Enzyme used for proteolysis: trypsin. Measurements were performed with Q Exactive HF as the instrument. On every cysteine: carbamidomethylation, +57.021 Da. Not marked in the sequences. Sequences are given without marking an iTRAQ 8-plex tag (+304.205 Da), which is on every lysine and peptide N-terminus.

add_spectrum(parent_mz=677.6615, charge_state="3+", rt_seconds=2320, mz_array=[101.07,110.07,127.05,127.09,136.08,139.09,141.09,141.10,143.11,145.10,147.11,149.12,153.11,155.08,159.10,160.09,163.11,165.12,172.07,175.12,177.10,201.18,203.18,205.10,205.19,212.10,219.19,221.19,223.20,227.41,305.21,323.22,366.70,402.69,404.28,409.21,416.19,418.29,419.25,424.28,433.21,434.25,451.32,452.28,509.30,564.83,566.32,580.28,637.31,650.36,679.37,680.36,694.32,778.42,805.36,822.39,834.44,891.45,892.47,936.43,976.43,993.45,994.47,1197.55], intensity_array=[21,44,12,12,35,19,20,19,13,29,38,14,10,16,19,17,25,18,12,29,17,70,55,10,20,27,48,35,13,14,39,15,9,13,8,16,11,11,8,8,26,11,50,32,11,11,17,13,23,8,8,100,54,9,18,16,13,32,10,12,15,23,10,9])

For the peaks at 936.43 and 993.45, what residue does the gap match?
The gap amounts to 57.02; the matching residue is glycine (G) at residue mass 57.02.

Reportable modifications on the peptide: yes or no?
No, nothing to report.

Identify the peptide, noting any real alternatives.
FGGNPGGFGNQGGFGNSR
P(correct): 99%

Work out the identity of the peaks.
175.12 y1
433.21 y4
580.28 y5
637.31 y6
694.32 y7
822.39 y8
936.43 y9
993.45 y10
1197.55 y12
452.28 b1
509.30 b2
566.32 b3
680.36 b4
834.44 b6
891.45 b7
416.19 y4-NH3
805.36 y8-NH3
402.69 y8-H2O^2
976.43 y10-NH3
424.28 a1
212.10 PGG internal
101.07 Imm-Q

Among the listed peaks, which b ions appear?
b1, b2, b3, b4, b6 and b7.

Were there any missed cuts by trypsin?
None.